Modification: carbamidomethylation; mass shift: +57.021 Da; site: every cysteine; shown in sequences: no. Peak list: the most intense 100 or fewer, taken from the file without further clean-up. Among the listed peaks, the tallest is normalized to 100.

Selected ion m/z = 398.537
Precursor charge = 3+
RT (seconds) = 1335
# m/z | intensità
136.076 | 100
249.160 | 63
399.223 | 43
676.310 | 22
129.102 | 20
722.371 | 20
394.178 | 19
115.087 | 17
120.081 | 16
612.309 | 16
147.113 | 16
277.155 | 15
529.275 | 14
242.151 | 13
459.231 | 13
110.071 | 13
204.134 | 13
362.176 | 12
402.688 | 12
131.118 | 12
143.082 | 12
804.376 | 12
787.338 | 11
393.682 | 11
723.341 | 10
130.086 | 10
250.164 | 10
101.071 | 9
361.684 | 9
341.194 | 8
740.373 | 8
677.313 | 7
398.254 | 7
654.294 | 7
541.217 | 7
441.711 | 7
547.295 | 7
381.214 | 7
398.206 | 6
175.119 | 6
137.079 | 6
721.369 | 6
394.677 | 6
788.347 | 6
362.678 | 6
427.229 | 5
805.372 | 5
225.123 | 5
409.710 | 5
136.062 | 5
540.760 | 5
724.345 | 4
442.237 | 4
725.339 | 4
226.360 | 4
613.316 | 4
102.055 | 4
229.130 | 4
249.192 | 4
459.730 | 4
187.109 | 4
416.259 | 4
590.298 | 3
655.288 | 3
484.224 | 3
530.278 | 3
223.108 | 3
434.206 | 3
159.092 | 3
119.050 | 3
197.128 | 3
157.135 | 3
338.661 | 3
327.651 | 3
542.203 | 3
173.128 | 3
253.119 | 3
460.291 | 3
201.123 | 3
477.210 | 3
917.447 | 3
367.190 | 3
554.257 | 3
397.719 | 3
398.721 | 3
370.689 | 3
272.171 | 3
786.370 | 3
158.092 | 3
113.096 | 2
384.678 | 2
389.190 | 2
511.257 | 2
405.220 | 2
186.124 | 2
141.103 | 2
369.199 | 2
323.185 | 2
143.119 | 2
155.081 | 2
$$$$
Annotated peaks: y1 at 147.113, y2 at 204.134, y3 at 341.194, y4 at 442.237, y5 at 529.275, y6 at 676.310, y6++ at 338.661, y7 at 804.376, y7++ at 402.688, y8 at 917.447, y8++ at 459.231, y9++ at 540.760, b2 at 277.155, y1-H2O at 129.102, y1-NH3 at 130.086, y2-H2O at 186.124, y2-NH3 at 187.109, y3-H2O at 323.185, y5-H2O at 511.257, y6-CH4SO at 612.309, y7-CH4SO at 740.373, y7-NH3 at 787.338, y7-CH4SO++ at 370.689, y7-H2O++ at 393.682, y7-NH3++ at 394.178, y8-CH4SO++ at 427.229, a2 at 249.160, internal-LQ at 242.151, Imm-Q at 101.071, Imm-H at 110.071, Imm-Y at 136.076, Imm-Y 13C at 137.079, a2 13C at 250.164, y7-NH3++ 13C at 394.677, y8++ 13C at 459.730, y5 13C at 530.278, y6-CH4SO 13C at 613.316, y6 13C at 677.313, y7-NH3 13C at 788.347, y7 13C at 805.372
Assignment: LYLQM(ox)STHGK
Conf.: 0.99
Molecular formula: C52H84N14O16S
Bond coverage: 9 of 9
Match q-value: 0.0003
Neutral mass: 1192.589 Da
Order not fixed by the main ion series: none

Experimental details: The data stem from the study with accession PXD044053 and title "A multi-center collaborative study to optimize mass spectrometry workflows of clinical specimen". Sample source (organism): Homo sapiens. Proteolytic enzyme: trypsin. The experiment used HCD for fragmentation.